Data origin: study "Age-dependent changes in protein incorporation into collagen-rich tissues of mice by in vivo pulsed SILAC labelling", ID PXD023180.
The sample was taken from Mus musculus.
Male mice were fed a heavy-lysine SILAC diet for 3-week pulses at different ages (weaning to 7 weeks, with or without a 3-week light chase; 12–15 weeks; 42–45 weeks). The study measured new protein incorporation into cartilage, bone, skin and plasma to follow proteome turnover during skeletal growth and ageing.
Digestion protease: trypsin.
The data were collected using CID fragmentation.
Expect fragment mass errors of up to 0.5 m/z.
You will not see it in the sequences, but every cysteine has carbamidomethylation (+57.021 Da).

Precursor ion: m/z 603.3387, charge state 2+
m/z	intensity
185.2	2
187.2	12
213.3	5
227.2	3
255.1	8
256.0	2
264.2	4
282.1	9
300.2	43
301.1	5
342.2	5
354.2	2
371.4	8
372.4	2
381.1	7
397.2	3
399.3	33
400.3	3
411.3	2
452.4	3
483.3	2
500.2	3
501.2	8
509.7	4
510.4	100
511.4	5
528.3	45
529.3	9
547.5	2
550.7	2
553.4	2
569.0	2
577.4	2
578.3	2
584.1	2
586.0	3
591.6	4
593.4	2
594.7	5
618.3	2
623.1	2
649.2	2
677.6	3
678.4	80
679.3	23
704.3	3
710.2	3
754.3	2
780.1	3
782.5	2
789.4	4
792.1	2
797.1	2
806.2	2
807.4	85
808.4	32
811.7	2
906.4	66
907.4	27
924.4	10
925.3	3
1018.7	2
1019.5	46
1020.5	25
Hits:
  SVIVEPEGIEK[+6.0201] (99%)
PTMs: a heavy SILAC label on K11; Chemical formula: C47[13C]6H90N12O19; Calculated mass: 1204.6646 Da; Backbone bonds with an ion: 6 of 10; Protein: Pregnancy zone protein (Pzp, Q61838); Protein's organism: Mus musculus; Observed mass: 1204.663 Da
Peak identities:
187.2 b2
264.2 y2-H2O
282.1 y2 or b3-H2O
300.2 b3
371.4 a4
381.1 b4-H2O
399.3 b4
400.3 b4 isotope
452.4 y4
501.2 y9-H2O 2+
510.4 y9 2+
528.3 b5
529.3 b5 isotope
678.4 y6
679.3 y6 isotope
754.3 b7
789.4 y7-H2O
807.4 y7
808.4 y7 isotope
906.4 y8
907.4 y8 isotope
924.4 b9
925.3 b9 isotope
1019.5 y9
1020.5 y9 isotope